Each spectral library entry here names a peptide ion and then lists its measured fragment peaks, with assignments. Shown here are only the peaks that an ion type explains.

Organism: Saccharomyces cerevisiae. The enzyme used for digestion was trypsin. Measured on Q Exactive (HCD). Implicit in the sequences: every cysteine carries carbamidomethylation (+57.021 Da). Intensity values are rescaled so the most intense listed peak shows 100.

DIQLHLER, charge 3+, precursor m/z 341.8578
1) 84.045 (I=11) [E-18 immonium]
2) 86.097 (I=70) [L/I immonium]
3) 88.040 (I=15) [a(1)]
4) 101.071 (I=7) [Q immonium]
5) 102.055 (I=6) [E immonium]
6) 110.072 (I=19) [H immonium]
7) 175.120 (I=17) [y(1)]
8) 201.124 (I=100) [a(2)]
9) 214.156 (I=9) [int. IQ-28]
10) 242.150 (I=5) [int. IQ]
11) 251.151 (I=8) [int. LH]
12) 277.656 (I=39) [y(4)^2+]
13) 304.162 (I=9) [y(2)]
14) 334.198 (I=18) [y(5)^2+]
15) 389.223 (I=40) [y(6)-18^2+]
16) 389.716 (I=65) [y(6)-17^2+]
17) 398.227 (I=11) [y(6)^2+]
18) 417.248 (I=29) [y(3)]
19) 554.306 (I=27) [y(4)]
20) 667.395 (I=5) [y(5)]
How sure: very strong

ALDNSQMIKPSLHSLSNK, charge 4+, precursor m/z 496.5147
1) 147.113 (I=22) [y(1)]
2) 157.134 (I=100) [a(2)]
3) 185.129 (I=24) [b(2)]
4) 343.188 (I=12) [y(6)^2+]
5) 347.137 (I=8) [int. SQM]
6) 348.188 (I=14) [y(3)]
7) 445.168 (I=8) [int. DNSQ]
8) 491.770 (I=29) [y(9)^2+]
9) 523.953 (I=10) [y(14)^3+]
10) 548.305 (I=26) [y(5)]
11) 555.818 (I=24) [y(10)^2+]
12) 600.312 (I=20) [y(16)^3+]
13) 667.347 (I=11) [y(6)-18]
14) 677.879 (I=16) [y(12)^2+]
15) 733.398 (I=15) [y(13)-17^2+]
16) 741.908 (I=9) [y(13)^2+]
17) 785.428 (I=17) [y(14)^2+]
18) 982.533 (I=54) [y(9)]
19) 1110.621 (I=8) [y(10)]
How sure: very strong

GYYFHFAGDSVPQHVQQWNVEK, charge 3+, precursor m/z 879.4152
1) 258.145 (I=21) [y(2)-18]
2) 276.157 (I=15) [y(2)]
3) 384.155 (I=23) [b(3)]
4) 462.247 (I=13) [int. VPQH]
5) 489.270 (I=14) [y(4)]
6) 584.299 (I=38) [y(9)^2+]
7) 640.293 (I=22) [a(5)]
8) 668.280 (I=37) [b(5)]
9) 696.856 (I=100) [y(11)^2+]
10) 789.891 (I=21) [y(13)^2+]
11) 803.859 (I=17) [b(14)^2+]
12) 815.356 (I=32) [b(6)]
13) 886.390 (I=16) [b(7)]
14) 911.453 (I=17) [y(16)^2+]
15) 931.471 (I=30) [y(7)]
16) 984.985 (I=26) [y(17)^2+]
17) 985.489 (I=38) [y(17)^2+ 13C]
18) 1030.547 (I=34) [y(8)]
19) 1053.517 (I=23) [y(18)^2+]
20) 1054.018 (I=33) [y(18)^2+ 13C]
21) 1131.510 (I=18) [b(19)^2+]
22) 1145.468 (I=26) [b(10)]
23) 1167.586 (I=17) [y(9)]
24) 1226.533 (I=27) [b(11)-18]
25) 1244.535 (I=31) [b(11)]
26) 1245.543 (I=40) [b(21)^2+]
27) 1392.707 (I=46) [y(11)]
How sure: very strong

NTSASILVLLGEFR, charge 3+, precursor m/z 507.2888
1) 120.081 (I=26) [F immonium]
2) 175.119 (I=17) [y(1)]
3) 188.104 (I=14) [a(2)]
4) 216.098 (I=18) [b(2)]
5) 305.160 (I=16) [y(2)-17]
6) 311.170 (I=12) [y(5)^2+]
7) 322.188 (I=100) [y(2)]
8) 461.196 (I=14) [b(5)]
9) 556.271 (I=25) [b(6)-18]
10) 621.337 (I=88) [y(5)]
11) 669.357 (I=22) [b(7)-18]
12) 670.337 (I=33) [b(7)-17]
13) 687.369 (I=22) [b(7)]
14) 734.423 (I=69) [y(6)]
15) 768.422 (I=27) [b(8)-18]
16) 769.412 (I=27) [b(8)-17]
17) 786.438 (I=21) [b(8)]
18) 833.489 (I=17) [y(7)]
How sure: very strong